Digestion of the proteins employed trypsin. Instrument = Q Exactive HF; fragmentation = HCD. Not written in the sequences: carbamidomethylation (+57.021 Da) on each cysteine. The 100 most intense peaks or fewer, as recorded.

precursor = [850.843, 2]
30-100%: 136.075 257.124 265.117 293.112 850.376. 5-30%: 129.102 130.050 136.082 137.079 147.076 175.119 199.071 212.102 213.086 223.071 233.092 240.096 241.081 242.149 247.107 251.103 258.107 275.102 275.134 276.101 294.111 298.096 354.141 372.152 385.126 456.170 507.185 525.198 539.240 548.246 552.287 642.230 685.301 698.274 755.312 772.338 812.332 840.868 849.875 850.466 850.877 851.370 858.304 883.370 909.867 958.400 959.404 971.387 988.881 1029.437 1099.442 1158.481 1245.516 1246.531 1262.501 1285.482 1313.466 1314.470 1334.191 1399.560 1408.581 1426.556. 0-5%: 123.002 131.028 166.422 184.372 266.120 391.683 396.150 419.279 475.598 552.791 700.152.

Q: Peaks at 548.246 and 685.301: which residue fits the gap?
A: gap=137.055; residue=histidine (H); residue mass=137.059

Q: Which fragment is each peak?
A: y1 = 147.076, y2 = 275.134, y4 = 548.246, y5 = 685.301, y6 = 772.338, y8 = 958.400, y9 = 1029.437, y10 = 1158.481, y11 = 1245.516, y12 = 1408.581, b2 = 293.112, b3 = 456.170, b7 = 858.304, b11 = 1313.466, b12 = 1426.556, y1-NH3 = 130.050, y2-H2O = 257.124, y2-NH3 = 258.107, y6-NH3 = 755.312, b2-H2O = 275.102, b4-H2O = 525.198, a2 = 265.117, int. YS-H2O = 233.092, int. IQ = 242.149, int. YS = 251.103, int. HC = 298.096, int. SHC = 385.126, int. HCIQ = 539.240, imm. Y = 136.075, imm. Y isotope = 137.079, a2 isotope = 266.120, y8 isotope = 959.404, b11 isotope = 1314.470

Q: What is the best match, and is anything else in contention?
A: EYYSEADASHCIQQ
Probability: 99%

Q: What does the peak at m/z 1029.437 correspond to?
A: The ion y9 gives the peak at m/z 1029.437; it corresponds to the last 9 residues (ADASHCIQQ), charge 1+.

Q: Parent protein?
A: Calcium/calmodulin-dependent protein kinase type II subunit beta (CAMK2B, Q13554), residues 106 to 119; it is shared, with other genes numbering 2.